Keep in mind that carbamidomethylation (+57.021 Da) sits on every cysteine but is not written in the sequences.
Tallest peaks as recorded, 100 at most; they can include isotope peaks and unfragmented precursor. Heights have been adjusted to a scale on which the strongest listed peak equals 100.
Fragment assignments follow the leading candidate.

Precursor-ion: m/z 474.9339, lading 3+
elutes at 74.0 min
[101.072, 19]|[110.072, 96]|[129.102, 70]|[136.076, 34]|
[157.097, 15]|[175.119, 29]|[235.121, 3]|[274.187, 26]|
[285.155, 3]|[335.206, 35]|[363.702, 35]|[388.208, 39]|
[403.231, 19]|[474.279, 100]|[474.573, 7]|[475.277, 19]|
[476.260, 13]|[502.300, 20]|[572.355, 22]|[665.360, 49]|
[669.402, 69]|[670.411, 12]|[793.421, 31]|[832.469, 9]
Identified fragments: 101.072 = immonium Q; 110.072 = immonium H; 136.076 = immonium Y; 175.119 = y1; 235.121 = b2; 335.206 = y6^2; 572.355 = y5; 669.402 = y6; 670.411 = y6 M+1; 832.469 = y7
Peptide call: HPDKIYPGQVLR
Posterior probability: 0.90
Modifications: none
Elemental formula: C65H103N19O17
Calculated mass: 1421.7779 Da
Explained intensity: 42%
Bond coverage: 5 of 11
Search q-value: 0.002
From protein: Potassium binding protein Kbp (ygaU, Q88R76)
Position in protein: 132-143
Neutral mass: 1421.780 Da
Stretches of unproven order: H1-P2, D3-I5, G8-L11
Probable second peptide in the scan: GVQYVEVR, 2+, precursor 475.26. Ions: 157.097 = b2; 274.187 = y2; 285.155 = b3; 403.231 = y3; 502.300 = y4; 665.360 = y5; 793.421 = y6

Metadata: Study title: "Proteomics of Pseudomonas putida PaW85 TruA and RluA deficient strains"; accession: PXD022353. Biological source: Pseudomonas putida KT2440. Experimental condition: strain: PaW85 (KT2440 isogenic); material: whole cells; genotype: rluA deletion; medium: M9 glucose + casamino acids; time: mid-log phase. Enzymatic digestion was performed using trypsin. Tandem mass spectra were obtained on LTQ Orbitrap XL.